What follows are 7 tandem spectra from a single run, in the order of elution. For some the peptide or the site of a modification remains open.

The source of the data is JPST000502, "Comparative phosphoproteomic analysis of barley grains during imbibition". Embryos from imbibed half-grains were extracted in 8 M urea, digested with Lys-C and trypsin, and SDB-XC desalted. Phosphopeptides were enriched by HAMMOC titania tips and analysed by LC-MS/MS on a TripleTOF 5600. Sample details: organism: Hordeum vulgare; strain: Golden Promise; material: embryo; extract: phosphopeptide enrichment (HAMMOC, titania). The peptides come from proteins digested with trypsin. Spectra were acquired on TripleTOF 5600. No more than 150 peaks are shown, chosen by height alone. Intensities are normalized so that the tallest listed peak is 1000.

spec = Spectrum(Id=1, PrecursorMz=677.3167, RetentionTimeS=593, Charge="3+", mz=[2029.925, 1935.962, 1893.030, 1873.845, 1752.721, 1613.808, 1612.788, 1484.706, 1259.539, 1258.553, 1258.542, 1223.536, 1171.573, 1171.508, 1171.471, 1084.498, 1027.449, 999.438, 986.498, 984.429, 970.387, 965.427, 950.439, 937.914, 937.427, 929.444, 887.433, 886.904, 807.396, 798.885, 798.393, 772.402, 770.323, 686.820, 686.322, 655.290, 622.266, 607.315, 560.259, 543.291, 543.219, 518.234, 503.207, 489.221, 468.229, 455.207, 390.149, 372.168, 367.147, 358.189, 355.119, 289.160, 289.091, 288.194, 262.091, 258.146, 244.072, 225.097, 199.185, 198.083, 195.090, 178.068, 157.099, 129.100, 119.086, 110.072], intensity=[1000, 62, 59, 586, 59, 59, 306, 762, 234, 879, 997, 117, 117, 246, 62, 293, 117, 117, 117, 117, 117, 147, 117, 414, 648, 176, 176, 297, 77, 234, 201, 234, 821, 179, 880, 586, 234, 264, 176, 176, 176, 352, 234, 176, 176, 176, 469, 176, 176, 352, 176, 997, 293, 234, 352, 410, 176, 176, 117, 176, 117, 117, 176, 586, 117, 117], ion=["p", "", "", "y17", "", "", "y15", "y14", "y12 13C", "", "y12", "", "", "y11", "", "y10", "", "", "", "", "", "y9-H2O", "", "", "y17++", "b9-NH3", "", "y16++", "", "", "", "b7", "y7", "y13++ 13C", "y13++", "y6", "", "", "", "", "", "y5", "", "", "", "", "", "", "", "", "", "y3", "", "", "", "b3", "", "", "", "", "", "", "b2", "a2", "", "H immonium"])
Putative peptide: GVTC[Carbamidomethyl]QLISSTNVDHNN[Deamidated]GGR
Confidence: fairly high, 95%
Mass error: -0.0 ppm
Backbone bonds with an ion: 12 of 18

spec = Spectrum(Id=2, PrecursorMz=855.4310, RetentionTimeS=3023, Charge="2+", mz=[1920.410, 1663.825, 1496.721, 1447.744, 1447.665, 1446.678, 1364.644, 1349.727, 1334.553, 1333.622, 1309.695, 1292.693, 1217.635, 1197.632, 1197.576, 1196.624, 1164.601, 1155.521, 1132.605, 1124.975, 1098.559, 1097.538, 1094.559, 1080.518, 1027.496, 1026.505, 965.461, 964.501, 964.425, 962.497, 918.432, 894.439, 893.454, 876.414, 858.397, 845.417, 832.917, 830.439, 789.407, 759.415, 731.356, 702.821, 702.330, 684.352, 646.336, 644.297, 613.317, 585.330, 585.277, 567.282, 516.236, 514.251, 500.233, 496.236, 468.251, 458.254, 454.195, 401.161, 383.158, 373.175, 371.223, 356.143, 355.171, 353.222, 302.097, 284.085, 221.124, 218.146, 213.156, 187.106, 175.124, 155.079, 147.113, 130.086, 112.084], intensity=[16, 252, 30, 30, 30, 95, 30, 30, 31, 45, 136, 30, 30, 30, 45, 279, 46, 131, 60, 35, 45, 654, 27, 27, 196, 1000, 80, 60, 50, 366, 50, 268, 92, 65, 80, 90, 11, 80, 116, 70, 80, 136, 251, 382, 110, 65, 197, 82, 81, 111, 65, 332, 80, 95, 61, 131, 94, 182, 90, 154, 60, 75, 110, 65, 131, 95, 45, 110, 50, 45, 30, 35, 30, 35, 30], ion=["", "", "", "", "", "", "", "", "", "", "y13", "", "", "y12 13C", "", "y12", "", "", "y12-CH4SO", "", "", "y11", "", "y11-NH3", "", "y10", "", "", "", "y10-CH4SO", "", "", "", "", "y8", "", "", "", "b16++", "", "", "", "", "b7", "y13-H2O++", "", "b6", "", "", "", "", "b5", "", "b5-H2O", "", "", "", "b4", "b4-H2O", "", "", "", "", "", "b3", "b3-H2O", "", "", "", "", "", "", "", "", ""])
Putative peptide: EGDVIVAPAGSIM[Oxidation]HLAN
Confidence: fairly high, 85%
Mass error: +1.2 ppm
Backbone bonds with an ion: 7 of 16
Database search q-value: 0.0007

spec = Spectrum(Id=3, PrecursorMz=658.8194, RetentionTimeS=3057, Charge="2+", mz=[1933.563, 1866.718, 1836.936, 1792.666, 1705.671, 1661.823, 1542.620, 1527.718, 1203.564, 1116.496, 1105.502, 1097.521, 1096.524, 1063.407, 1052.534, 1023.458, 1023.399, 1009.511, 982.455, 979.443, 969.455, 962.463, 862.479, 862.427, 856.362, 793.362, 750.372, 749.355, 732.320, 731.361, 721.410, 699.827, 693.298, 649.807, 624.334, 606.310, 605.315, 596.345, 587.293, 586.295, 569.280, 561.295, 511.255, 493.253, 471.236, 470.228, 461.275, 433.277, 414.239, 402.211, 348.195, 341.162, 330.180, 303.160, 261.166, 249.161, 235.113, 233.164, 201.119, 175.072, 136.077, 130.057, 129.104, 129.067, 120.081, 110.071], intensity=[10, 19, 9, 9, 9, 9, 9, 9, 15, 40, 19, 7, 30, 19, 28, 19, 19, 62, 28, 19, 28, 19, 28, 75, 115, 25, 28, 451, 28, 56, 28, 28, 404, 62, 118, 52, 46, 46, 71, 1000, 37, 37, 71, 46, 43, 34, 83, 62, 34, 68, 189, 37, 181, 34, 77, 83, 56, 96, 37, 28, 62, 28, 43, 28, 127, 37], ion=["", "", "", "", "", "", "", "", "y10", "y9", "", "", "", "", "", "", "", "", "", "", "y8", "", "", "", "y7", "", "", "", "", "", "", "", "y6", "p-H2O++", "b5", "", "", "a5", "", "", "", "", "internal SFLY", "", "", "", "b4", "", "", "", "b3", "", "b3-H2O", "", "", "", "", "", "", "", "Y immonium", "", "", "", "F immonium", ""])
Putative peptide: LSFLYP[Oxidation]SC[Carbamidomethyl]TGR
Confidence: medium, 70%

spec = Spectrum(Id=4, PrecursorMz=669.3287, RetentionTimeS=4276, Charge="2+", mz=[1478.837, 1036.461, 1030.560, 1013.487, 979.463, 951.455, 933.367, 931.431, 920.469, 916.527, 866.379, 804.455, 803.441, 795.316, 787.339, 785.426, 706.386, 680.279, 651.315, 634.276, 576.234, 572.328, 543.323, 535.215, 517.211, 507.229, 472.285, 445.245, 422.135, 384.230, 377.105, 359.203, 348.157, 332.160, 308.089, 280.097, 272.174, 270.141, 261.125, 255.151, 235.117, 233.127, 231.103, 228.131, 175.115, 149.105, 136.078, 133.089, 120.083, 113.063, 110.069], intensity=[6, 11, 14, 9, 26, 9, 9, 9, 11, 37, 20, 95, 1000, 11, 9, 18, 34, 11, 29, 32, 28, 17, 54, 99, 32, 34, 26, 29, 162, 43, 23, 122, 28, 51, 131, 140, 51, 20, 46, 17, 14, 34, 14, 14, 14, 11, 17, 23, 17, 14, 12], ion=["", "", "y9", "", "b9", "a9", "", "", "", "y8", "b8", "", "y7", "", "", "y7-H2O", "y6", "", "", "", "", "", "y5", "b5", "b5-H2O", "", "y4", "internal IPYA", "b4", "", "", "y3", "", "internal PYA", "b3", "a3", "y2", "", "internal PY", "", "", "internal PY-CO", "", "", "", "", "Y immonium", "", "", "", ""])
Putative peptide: C[Trioxidation]GVNIPYAISPR
Confidence: fairly high, 85%
Mass error: -1.3 ppm
Backbone bonds with an ion: 8 of 11
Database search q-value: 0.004

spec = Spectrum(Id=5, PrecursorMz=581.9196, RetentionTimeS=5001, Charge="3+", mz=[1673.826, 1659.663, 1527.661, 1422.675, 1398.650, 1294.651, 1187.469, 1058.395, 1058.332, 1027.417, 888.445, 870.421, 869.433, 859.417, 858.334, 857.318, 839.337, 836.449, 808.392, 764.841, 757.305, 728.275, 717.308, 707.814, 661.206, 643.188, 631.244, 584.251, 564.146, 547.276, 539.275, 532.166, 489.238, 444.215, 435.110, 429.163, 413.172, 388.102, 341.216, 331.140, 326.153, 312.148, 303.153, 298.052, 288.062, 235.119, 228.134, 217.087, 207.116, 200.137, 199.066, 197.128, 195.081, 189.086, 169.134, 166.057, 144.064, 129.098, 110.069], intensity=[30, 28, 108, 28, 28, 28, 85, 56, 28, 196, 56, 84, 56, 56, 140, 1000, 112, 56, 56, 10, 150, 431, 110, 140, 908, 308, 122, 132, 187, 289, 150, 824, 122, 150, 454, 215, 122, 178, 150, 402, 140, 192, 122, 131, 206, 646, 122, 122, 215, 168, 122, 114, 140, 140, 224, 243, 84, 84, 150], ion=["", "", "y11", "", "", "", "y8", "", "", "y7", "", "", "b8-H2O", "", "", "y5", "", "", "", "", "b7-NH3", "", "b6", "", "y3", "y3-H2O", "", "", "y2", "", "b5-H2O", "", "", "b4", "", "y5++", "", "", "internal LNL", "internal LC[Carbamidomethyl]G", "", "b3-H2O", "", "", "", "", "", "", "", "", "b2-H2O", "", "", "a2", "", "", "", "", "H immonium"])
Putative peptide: DTLNLC[Carbamidomethyl]GIPVPHC[Glutathione]
Confidence: fairly high, 85%
Mass error: -3.2 ppm
Backbone bonds with an ion: 7 of 12
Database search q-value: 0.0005

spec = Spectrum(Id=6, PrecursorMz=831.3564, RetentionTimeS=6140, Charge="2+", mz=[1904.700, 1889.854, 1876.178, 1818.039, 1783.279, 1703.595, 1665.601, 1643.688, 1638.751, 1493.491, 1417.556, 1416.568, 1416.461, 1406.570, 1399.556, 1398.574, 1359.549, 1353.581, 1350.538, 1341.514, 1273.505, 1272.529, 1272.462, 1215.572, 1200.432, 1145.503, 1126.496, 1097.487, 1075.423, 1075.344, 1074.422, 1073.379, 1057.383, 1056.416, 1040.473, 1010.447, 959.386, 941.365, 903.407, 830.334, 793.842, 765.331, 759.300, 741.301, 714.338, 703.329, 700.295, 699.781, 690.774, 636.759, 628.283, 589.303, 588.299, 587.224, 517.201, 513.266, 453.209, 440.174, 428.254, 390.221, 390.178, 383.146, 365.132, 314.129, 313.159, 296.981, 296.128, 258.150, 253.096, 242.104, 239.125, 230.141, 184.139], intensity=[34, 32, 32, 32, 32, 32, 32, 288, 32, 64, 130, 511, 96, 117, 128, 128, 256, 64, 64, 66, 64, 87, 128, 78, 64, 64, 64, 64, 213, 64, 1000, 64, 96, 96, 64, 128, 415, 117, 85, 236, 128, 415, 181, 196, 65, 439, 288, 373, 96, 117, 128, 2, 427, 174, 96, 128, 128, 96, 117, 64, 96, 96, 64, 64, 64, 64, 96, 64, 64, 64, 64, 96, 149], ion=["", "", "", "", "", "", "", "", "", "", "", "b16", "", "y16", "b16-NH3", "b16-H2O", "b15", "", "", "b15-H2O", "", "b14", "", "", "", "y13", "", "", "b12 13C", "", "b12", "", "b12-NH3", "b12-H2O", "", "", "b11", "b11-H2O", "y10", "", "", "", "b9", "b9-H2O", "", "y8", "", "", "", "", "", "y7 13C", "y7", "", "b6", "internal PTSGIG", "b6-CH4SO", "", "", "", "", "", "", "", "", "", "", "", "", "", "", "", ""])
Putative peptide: GPTGGM[Oxidation]GGQAEDPTSGIGG
Confidence: fairly high, 85%
Mass error: -1.0 ppm
Backbone bonds with an ion: 8 of 18
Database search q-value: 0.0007

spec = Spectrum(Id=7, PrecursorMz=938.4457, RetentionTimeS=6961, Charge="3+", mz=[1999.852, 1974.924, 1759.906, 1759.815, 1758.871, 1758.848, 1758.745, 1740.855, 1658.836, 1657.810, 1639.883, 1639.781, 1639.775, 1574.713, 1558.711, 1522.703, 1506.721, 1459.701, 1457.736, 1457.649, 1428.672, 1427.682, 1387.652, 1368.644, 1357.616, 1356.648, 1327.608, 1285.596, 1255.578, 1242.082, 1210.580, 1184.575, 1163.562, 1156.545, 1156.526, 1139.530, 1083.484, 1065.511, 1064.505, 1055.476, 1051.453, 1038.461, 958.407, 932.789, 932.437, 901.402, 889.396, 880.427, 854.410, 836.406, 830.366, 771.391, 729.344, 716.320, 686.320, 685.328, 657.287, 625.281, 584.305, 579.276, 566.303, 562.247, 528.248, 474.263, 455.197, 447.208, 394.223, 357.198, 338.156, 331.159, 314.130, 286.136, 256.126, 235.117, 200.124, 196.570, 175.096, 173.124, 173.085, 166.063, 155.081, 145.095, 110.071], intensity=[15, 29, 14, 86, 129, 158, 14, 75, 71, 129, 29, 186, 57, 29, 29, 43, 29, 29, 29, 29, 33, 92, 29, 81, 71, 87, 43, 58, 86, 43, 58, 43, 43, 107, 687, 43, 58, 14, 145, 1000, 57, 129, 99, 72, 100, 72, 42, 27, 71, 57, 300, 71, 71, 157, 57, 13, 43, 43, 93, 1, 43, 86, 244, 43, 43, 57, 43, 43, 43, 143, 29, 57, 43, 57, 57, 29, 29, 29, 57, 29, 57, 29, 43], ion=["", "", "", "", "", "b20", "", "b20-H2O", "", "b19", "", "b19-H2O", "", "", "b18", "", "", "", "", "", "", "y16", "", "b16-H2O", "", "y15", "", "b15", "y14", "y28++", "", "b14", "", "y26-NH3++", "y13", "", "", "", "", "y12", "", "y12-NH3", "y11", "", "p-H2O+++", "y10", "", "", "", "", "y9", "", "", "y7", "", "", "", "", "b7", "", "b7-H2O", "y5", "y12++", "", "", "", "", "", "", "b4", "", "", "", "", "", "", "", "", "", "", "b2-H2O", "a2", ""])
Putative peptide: ATGTPGVGAQDGATTTATVTPGAGGPGN[Deamidated]GQDK
Confidence: medium, 80%